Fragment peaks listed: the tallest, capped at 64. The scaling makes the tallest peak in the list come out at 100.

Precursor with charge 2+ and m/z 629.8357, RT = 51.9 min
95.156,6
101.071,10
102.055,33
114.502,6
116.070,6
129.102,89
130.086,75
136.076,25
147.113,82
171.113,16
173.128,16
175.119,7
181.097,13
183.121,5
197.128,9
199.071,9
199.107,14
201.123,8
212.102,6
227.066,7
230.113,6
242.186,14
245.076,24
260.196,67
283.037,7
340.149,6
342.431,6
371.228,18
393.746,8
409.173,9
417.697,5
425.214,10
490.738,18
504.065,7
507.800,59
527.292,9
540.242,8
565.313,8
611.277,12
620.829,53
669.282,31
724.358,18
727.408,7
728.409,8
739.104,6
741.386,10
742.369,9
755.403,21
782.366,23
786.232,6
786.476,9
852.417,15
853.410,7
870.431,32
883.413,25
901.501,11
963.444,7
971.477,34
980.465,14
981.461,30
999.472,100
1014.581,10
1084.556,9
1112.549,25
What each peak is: [(147.113, "y1 +K"), (260.196, "y2 +L"), (786.476, "y6"), (393.746, "y6²⁺"), (901.501, "y7 +D"), (507.800, "y8²⁺ +L"), (565.313, "y9²⁺ +D"), (245.076, "b2 +ED"), (742.369, "b6"), (870.431, "b7 +Q"), (999.472, "b8 +E"), (1112.549, "b9 +L"), (129.102, "y1-H2O"), (130.086, "y1-NH3"), (242.186, "y2-H2O"), (371.228, "y3-H2O"), (227.066, "b2-H2O"), (340.149, "b3-H2O"), (611.277, "b5-H2O"), (724.358, "b6-H2O"), (852.417, "b7-H2O"), (853.410, "b7-NH3"), (981.461, "b8-H2O"), (102.055, "a1"), (971.477, "a8"), (1084.556, "a9"), (620.829, "p-H2O²⁺"), (527.292, "internal RLQE"), (101.071, "imm. Q")]
Best candidate: EDLDRLQELK
ID confidence: 99%
Molecular formula: C53H91N15O20; Calculated mass: 1257.6565 Da; Matched intensity: 69%; Cleavages seen: 8 of 9; Protein: 4-hydroxyphenylpyruvate dioxygenase (hpda, A0A671TRB6); Residues: 313-322; Protein's organism: Sparus aurata; Neutral mass: 1257.657 Da

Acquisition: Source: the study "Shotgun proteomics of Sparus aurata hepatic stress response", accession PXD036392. The sample analysed here came from Sparus aurata. Sample details: material: liver; trial: overcrowding; time: 54 days. The sample was digested using trypsin. The mass spectrometer used for acquisition was Q Exactive.